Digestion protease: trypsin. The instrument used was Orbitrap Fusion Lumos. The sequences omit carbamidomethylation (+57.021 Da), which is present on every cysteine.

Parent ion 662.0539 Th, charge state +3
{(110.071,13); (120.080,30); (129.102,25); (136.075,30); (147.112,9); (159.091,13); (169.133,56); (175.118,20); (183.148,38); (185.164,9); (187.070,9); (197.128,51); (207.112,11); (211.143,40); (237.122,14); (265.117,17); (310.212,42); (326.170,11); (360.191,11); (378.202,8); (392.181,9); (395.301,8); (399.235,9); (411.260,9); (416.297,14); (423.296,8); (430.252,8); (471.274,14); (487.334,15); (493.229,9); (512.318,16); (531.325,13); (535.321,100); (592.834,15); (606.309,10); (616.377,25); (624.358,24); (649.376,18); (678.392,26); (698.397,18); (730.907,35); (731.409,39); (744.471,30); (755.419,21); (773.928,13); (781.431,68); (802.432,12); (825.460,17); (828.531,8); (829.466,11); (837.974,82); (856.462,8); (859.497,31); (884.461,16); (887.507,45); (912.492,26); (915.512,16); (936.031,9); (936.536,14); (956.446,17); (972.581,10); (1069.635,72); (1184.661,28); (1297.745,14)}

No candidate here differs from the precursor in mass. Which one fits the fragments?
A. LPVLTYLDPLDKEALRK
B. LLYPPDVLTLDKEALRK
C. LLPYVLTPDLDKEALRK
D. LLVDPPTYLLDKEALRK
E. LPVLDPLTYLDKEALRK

A = LPVLTYLDPLDKEALRK. Counting the matched b and y ions gives 23 for A, 9 for B, 11 for C, 9 for D and 15 for E.

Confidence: confident, 99%
Labelled peaks: {"147.112": "y_1", "416.297": "y_3", "487.334": "y_4", "616.377": "y_5", "744.471": "y_6", "859.497": "y_7", "430.252": "y_7^2+", "972.581": "y_8", "1069.635": "y_9", "535.321": "y_9^2+", "1184.661": "y_10", "592.834": "y_10^2+", "1297.745": "y_11", "649.376": "y_11^2+", "730.907": "y_12^2+", "781.431": "y_13^2+", "837.974": "y_14^2+", "887.507": "y_15^2+", "936.031": "y_16^2+", "624.358": "y_16^3+", "211.143": "b_2", "310.212": "b_3", "423.296": "b_4", "915.512": "b_8", "129.102": "y_1-18", "829.466": "y_14-17^2+", "183.148": "a_2", "395.301": "a_4", "169.133": "int PV-28", "197.128": "int PV", "237.122": "int TY-28", "265.117": "int TY", "326.170": "int LDP", "360.191": "int LTY-18", "378.202": "int LTY", "392.181": "int YLD", "411.260": "int PVLT", "493.229": "int TYLD", "136.075": "imm Y", "731.409": "y_12^2+ 13C", "936.536": "y_16^2+ 13C"}
Further peaks fit a co-eluting peptide: RIELWGEGQSFFDIKR [z=3] - y_1 175.118, b_3 399.235, b_4 512.318, y_4 531.325, y_5 678.392, b_5 698.397, b_6 755.419, y_6 825.460, b_7 884.461, y_7 912.492